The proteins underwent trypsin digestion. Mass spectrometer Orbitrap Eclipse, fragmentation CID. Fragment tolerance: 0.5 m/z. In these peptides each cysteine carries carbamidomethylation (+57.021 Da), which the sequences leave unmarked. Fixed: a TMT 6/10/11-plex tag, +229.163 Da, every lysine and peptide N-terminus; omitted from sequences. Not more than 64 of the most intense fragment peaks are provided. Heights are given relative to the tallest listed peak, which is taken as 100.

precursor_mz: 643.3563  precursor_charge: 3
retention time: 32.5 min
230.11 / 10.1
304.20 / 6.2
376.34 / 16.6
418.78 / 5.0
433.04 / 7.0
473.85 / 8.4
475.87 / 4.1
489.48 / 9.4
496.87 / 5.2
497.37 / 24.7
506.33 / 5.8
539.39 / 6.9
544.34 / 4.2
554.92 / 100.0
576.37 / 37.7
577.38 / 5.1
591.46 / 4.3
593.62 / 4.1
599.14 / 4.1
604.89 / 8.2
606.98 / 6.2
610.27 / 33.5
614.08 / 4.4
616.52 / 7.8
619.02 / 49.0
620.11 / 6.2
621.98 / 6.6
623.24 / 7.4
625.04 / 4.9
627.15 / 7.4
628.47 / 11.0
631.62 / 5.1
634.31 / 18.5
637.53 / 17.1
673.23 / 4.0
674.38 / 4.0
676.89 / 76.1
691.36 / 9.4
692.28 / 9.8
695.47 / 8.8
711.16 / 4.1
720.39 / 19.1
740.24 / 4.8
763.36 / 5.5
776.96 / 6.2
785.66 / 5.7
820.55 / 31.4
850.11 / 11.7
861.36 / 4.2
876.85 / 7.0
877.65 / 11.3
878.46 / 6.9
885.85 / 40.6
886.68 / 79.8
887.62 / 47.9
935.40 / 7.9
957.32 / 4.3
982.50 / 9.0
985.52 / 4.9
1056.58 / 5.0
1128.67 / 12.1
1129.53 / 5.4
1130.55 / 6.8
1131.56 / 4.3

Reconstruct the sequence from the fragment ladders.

At charge 3+, a precursor m/z of 643.3563 gives a neutral mass of 1927.047 Da.

With water plus a proton (19.018) as the starting point, the y ladder from the C-terminus reads:
y1 376.34: +357.32 = K(+229.16)
y2 489.48: +113.14 = L/I
y3 576.37: +86.89 = S
y4 691.36: +114.99 = D
y5 820.55: +129.19 = E
y6 935.40: +114.85 = D
From the last y ion to the intact peptide (MH+): 992.65 = a gap, left open

Combined: (992.65 Da)DEDSLK. These steps give only the mass of each gap. Leu and Ile weigh the same, so both are written L.

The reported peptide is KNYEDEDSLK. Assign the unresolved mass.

The gap of 992.65 is [+229.1629]-K[+229.1629]NYE, calculated 992.570.
The whole peptide comes to 1927.051 Da, against 1927.047 measured.

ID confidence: firm, 99%
Ions assigned: 554.92 is b5++, 676.89 is b7++, 576.37 is y3+, 820.55 is y5+, 497.37 is b4++, 720.39 is b8++, 637.53 is precursor-H2O+++, 376.34 is y1+, 691.36 is y4+, 489.48 is y2+, 935.40 is y6+, 776.96 is b9++, 577.38 is y3+ isotope